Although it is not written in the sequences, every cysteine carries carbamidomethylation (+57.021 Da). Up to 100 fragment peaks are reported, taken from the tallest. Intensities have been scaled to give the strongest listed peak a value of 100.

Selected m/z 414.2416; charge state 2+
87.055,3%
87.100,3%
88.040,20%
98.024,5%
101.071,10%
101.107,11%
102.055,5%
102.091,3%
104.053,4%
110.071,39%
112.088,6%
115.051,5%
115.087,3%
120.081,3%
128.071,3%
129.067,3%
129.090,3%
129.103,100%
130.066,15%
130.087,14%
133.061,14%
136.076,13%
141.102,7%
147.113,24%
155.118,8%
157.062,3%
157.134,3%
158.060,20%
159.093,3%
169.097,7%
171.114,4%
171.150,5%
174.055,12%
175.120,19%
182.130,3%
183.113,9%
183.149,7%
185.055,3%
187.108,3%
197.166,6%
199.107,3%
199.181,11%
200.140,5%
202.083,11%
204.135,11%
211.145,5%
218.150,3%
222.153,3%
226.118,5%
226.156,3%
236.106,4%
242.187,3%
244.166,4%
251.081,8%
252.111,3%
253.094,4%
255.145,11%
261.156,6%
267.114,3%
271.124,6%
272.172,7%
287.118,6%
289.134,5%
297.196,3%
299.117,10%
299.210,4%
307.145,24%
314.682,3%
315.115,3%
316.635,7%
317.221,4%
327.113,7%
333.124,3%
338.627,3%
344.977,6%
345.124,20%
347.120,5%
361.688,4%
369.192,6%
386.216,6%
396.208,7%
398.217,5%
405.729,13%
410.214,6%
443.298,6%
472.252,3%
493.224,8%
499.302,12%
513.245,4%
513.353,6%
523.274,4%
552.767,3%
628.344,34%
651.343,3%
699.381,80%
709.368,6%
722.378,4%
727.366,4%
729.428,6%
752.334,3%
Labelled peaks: imm(N) = 87.06, a1 = 101.11, imm(E) = 102.06, imm(R-NH3) = 112.09, y1 = 175.12, b2-H2O = 182.13, b2-NH3 = 183.11, b2 = 200.14, y2-NH3 = 255.15, y2 = 272.17, y3-NH3 = 369.19, y3 = 386.22, precursor-NH3 2+ = 405.73, y4 = 499.30, y5 = 628.34, y6 = 699.38
Candidates, best first:
- KAEINPR | 99%
Chemical formula: C35H62N12O11
Theoretical neutral mass: 826.4661 Da
Mass error: +3.1 ppm
Bond coverage: 6 of 6
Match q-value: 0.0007
Protein: Sucrose-6-phosphate hydrolase (BmSuc1, B2DD57)
Residues: 41-47
Measured neutral mass: 826.469 Da

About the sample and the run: Sampled organism(s): Bombyx mori. Sample details: material: whole animal; time: pupa, day 3 post-pupation; stage: pupa. Enzyme: trypsin. Instrument = Orbitrap Exploris 480; fragmentation = HCD.